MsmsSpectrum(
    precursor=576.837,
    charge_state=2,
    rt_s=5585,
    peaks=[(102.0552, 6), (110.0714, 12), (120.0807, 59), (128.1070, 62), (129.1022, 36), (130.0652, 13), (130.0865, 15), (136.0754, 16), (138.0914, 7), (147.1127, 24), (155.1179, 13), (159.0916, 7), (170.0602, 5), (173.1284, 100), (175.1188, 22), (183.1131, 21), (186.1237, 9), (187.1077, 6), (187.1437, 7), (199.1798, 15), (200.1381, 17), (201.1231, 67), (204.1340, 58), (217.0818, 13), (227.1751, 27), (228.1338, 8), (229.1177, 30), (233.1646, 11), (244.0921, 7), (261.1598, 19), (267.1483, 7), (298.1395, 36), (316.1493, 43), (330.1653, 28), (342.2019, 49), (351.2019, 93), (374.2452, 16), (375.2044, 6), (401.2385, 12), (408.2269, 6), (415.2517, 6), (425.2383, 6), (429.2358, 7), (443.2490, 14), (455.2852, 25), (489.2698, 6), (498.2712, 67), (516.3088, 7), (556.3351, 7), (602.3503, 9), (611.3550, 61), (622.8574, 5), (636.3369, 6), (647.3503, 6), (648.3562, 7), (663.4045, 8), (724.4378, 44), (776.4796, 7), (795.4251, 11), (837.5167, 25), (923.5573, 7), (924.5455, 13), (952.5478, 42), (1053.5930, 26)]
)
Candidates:
1) VTDLLLFFGK	99%
Modifications: none
Elemental formula: C57H89N11O14
Matched intensity: 77%
Backbone bonds with an ion: 9 of 9
Species: Homo sapiens
Precursor neutral mass: 1151.659 Da
Peak identities: a2 at 173.1284, y3 at 351.2019, y4 at 498.2712, b2 at 201.1231, y5 at 611.3550, F immonium at 120.0807, y2 at 204.1340, DLL internal at 342.2019, y6 at 724.4378, b3 at 316.1493, y8 at 952.5478, y1-H2O at 129.1022, b3-H2O at 298.1395, DL internal at 229.1177, TDL internal at 330.1653, LL internal at 227.1751, y9 at 1053.5930, DLLL internal at 455.2852, y7 at 837.5167, y1 at 147.1127, b2-H2O at 183.1131, LF internal at 261.1598, LLF internal at 374.2452, LL-CO internal at 199.1798, y1-NH3 at 130.0865, TDLL internal at 443.2490, TD internal at 217.0818, a4 at 401.2385, LF-CO internal at 233.1646, y2-H2O at 186.1237, b4 at 429.2358, y2-NH3 at 187.1077, LFF internal at 408.2269

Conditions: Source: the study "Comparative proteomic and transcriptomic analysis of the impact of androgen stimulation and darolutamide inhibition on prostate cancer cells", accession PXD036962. Sample origin: Homo sapiens. Conditions of this sample: strain: VCaP; material: prostate cancer cell line. The peptides result from digestion with trypsin. Note that the data were acquired on Q Exactive Plus with HCD fragmentation.